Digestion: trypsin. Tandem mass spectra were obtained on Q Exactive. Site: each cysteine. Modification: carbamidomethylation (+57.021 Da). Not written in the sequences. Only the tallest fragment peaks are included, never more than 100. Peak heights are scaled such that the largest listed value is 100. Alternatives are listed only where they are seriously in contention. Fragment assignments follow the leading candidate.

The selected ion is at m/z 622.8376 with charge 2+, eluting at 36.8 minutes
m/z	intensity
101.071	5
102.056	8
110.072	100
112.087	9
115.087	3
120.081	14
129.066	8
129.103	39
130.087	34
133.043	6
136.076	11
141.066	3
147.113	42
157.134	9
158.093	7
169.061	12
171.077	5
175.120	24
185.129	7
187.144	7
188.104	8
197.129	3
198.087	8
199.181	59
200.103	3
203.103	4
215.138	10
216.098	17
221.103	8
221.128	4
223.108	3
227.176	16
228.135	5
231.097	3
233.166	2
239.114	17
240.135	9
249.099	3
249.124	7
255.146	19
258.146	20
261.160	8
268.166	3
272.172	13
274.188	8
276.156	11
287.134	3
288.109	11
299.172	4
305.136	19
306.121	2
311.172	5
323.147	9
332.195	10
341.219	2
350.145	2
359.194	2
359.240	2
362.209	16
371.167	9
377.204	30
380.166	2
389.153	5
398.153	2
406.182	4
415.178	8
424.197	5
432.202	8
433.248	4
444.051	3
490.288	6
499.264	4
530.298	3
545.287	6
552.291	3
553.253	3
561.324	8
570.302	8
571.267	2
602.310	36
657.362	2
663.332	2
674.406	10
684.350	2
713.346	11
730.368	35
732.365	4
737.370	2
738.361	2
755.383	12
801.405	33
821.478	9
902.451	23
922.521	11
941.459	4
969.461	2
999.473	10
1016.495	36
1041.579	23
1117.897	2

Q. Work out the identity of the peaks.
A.
m/z 147.113: y1
m/z 276.156: y2
m/z 377.204: y3
m/z 490.288: y4
m/z 561.324: y5
m/z 674.406: y6
m/z 821.478: y7
m/z 922.521: y8
m/z 530.298: y9 2+
m/z 323.147: b3
m/z 424.197: b4
m/z 571.267: b5
m/z 684.350: b6
m/z 755.383: b7
m/z 129.103: y1-H2O
m/z 130.087: y1-NH3
m/z 258.146: y2-H2O
m/z 359.194: y3-H2O
m/z 1041.579: y9-H2O
m/z 169.061: b2-NH3
m/z 305.136: b3-H2O
m/z 306.121: b3-NH3
m/z 406.182: b4-H2O
m/z 553.253: b5-H2O
m/z 737.370: b7-H2O
m/z 738.361: b7-NH3
m/z 158.093: a2
m/z 332.195: internal FLA
m/z 362.209: internal TFL
m/z 433.248: internal TFLA
m/z 499.264: internal HTFL
m/z 101.071: imm. Q
m/z 102.056: imm. E
m/z 110.072: imm. H
m/z 120.081: imm. F

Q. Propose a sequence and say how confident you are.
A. GQHTFLALTEK (firm)

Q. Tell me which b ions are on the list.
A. b3, b4, b5, b6 and b7.

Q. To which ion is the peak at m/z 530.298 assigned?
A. m/z 530.298 is identified as y9 2+, representing the last 9 residues (HTFLALTEK), charge 2+.